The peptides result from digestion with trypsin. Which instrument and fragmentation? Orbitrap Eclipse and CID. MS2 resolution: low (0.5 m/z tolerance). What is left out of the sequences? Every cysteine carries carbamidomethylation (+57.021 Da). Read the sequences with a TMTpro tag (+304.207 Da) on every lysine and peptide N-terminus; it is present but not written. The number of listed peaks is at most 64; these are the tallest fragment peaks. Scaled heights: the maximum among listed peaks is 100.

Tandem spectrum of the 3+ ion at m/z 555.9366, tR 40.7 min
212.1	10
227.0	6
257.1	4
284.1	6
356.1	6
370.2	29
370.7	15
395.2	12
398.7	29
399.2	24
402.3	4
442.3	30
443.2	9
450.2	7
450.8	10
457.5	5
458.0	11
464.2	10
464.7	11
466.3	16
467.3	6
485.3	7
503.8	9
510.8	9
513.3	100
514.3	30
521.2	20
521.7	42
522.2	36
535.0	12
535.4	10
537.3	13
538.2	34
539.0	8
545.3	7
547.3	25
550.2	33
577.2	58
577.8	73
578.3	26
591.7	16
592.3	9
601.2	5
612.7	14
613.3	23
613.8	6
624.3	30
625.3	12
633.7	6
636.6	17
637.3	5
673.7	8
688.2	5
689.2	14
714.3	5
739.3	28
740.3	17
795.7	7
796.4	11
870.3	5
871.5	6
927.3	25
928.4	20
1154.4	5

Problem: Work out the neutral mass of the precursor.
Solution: Result 1664.788 Da; calc: (m/z − 1.00728) × 3.

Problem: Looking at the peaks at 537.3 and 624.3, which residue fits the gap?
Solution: The peaks are 87.0 apart, matching serine (S) with residue mass 87.0.

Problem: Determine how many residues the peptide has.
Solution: The peptide has 13 residues.

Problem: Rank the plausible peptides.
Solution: HAPEGMDSAAYGR [0.99]

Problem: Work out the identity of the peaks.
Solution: y3 at 395.2; y4 at 466.3; y5 at 537.3; y6 at 624.3; y8 at 870.3; y9 at 927.3; y11²⁺ at 577.2; y12²⁺ at 612.7; b1 at 442.3; b2 at 513.3; b2²⁺ at 257.1; b5 at 796.4; b5²⁺ at 398.7; b7²⁺ at 521.7; b10²⁺ at 636.6; b9-H2O²⁺ at 591.7; a2 at 485.3; y7²⁺ or b4²⁺ at 370.2; y9²⁺ or b6²⁺ at 464.2; y7 or b4 at 739.3; parent-H2O³⁺ at 550.2; b1+i at 443.2; y4+i at 467.3; b2+i at 514.3; y6+i at 625.3

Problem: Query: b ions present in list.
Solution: b1, b2, b5, b7 and b10.